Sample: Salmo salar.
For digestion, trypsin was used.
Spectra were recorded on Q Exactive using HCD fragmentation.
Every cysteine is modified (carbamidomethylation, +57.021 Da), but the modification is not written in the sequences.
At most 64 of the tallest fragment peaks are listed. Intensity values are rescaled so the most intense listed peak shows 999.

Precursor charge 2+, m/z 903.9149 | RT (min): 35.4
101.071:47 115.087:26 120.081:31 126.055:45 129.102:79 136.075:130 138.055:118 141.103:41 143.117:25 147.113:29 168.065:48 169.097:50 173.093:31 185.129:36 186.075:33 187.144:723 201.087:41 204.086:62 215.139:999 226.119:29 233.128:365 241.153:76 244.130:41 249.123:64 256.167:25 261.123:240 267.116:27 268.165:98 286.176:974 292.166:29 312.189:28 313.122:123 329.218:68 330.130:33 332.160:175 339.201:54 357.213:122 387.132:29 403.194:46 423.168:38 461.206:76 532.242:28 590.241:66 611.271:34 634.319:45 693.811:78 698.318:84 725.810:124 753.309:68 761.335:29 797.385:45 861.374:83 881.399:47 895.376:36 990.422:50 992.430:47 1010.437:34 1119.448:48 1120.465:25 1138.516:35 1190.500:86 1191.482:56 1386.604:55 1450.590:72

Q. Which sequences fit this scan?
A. TLAAPYAEEYKEQM[Oxidation]F
Assignment confidence: confident, 99%
Alternatives: none

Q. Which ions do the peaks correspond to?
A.
imm Q	101.071
imm F	120.081
imm Y	136.075
int AP-CO	141.103
int AP	169.097
int AE-CO	173.093
int LA	185.129
a2	187.144
int AE	201.087
b2	215.139
int PY-CO	233.128
y2-CH4SO	249.123
int LAA	256.167
int PY	261.123
b3-H2O	268.165
b3	286.176
int YK	292.166
y2	313.122
a4	329.218
int AEE	330.130
int APY	332.160
b4-H2O	339.201
b4	357.213
int AAPY	403.194
y3-H2O	423.168
int PYAE	461.206
int PYAEE	590.241
y5-CH4SO	634.319
y11-CH4SO^2	693.811
y5	698.318
y11^2	725.810
int PYAEEY	753.309
y12^2	761.335
y6-CH4SO	797.385
y6	861.374
y7	990.422
y9	1190.500

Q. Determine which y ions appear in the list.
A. y2, y5, y6, y7, y9, y11 and y12.

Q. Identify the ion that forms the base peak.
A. m/z 215.139 is b2: the first 2 residues (TL), charge 1+.

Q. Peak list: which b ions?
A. b2, b3 and b4.